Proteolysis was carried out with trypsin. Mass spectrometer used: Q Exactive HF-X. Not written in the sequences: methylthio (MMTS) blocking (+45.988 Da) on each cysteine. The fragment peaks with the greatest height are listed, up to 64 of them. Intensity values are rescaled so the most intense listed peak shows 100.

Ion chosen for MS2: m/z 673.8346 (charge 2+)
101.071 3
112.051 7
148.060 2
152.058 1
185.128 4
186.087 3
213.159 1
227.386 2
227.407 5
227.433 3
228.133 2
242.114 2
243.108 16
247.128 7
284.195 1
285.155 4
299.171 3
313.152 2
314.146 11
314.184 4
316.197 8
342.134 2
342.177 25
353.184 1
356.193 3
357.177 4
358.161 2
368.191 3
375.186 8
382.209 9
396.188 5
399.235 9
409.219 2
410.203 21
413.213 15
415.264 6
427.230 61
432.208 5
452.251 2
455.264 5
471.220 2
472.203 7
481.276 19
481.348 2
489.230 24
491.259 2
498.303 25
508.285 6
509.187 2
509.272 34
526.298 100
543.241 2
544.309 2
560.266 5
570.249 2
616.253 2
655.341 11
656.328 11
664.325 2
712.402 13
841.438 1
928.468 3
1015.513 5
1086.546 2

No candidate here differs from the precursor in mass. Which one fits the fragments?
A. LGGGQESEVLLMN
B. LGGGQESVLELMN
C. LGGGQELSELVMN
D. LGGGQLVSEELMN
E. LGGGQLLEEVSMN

D fits best. Matched b and y ions per candidate: 3 for A, 4 for B, 4 for C, 6 for D and 4 for E.

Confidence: almost certain
Peak annotations: b3 (228.133), b4 (285.155), b5 (413.213), b6 (526.298), b8 (712.402), b9 (841.438), b5-NH3 (396.188), b6-H2O (508.285), b6-NH3 (509.272), a6 (498.303), internal-GGQ (243.108), internal-GQL (299.171), internal-GGQL (356.193), imm. Q (101.071)